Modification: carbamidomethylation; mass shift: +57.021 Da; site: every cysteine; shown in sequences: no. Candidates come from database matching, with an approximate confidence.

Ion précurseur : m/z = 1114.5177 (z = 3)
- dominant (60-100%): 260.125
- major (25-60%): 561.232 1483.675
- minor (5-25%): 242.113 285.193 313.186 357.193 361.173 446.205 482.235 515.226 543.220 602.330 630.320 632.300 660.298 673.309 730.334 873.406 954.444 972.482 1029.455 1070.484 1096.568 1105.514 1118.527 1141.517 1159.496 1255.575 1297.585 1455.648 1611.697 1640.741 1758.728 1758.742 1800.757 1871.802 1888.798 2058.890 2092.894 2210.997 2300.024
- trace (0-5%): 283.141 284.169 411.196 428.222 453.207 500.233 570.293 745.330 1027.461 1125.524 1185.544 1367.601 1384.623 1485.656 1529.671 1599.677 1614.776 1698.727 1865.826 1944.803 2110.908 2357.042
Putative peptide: AAGLPGYGADVPGQQAPGPHGTGPDSAGQGPAGSTPGS (confidence 60%)
Explained peaks: 260.125 (y3), 561.232 (int PGYGAD), 972.482 (b11), 361.173 (y4), 285.193 (a4), 730.334 (y9), 242.113 (y3-H2O), 1871.802 (y22-NH3), 673.309 (y8), 630.320 (b7), 482.235 (int PGQQA), 446.205 (int PGYGA), 602.330 (a7), 313.186 (b4), 1297.585 (b29-H2O²⁺), 873.406 (b10), 283.141 (int PGQ), 411.196 (int PGQQ), 1185.544 (y27²⁺)

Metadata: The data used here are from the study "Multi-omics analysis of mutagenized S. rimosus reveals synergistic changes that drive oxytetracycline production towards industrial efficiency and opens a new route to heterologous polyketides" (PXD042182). Organism: Streptomyces rimosus subsp. rimosus. Sample conditions: material: cells. Digested with trypsin. MS used: Q Exactive HF. Fragments with a clear isotope pattern were recalculated as singly charged ions.